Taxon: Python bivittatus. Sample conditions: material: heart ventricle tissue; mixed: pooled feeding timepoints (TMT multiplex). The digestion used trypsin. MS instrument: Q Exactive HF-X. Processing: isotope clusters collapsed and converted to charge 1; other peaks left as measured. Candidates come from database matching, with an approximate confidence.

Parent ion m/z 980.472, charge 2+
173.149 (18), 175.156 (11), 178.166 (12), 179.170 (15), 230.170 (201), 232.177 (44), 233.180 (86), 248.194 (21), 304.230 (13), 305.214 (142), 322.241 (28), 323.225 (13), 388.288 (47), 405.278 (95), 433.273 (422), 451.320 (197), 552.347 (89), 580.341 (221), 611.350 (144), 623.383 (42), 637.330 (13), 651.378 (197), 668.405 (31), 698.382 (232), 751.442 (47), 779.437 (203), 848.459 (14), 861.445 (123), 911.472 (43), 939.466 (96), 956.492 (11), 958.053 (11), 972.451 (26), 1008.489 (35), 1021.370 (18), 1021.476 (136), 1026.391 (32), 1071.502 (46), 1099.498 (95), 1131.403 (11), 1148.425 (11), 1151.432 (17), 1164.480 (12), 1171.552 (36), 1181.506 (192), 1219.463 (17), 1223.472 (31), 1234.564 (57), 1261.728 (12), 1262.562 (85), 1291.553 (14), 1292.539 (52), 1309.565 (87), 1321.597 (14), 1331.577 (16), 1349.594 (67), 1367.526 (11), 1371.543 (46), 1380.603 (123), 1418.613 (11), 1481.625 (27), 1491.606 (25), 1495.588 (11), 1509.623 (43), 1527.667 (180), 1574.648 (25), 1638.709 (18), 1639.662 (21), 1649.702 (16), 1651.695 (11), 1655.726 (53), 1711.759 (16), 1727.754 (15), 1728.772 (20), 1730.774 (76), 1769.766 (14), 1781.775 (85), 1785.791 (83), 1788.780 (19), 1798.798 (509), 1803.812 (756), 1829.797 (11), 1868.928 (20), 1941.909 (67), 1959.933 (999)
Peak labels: 305.214 is cleaved tag | 405.278 is a1 | 433.273 is b1 | 451.320 is y1 | 552.347 is a2 | 580.341 is b2 | 611.350 is y2 | 623.383 is a3 | 651.378 is b3 | 698.382 is y3 | 751.442 is a4 | 779.437 is b4 | 861.445 is y4 | 911.472 is a5 | 939.466 is b5 | 1021.476 is y5 | 1071.502 is a6 | 1099.498 is b6 | 1164.480 is y6-NH3 | 1181.506 is y6 | 1234.564 is a7 | 1262.562 is b7 | 1291.553 is y7-H2O | 1292.539 is y7-NH3 | 1309.565 is y7 | 1321.597 is a8 | 1331.577 is b8-H2O | 1349.594 is b8 | 1380.603 is y8 | 1481.625 is a9 | 1491.606 is b9-H2O | 1509.623 is b9 | 1527.667 is y9 | 1959.933 is precursor
First choice: [TMTpro]-QFAQC[Carbamidomethyl]C[Carbamidomethyl]YSC[Carbamidomethyl]K[TMTpro] (prob. 99%)
Cleavages seen: 9 of 9; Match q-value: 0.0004; Source protein: Four and a half LIM domains protein 5 isoform X1 (LOC103055924, A0A9F5N2D5); Residues: 158-167; Species: Python bivittatus; Neutral mass: 1958.929 Da; Residues the ladder does not order: none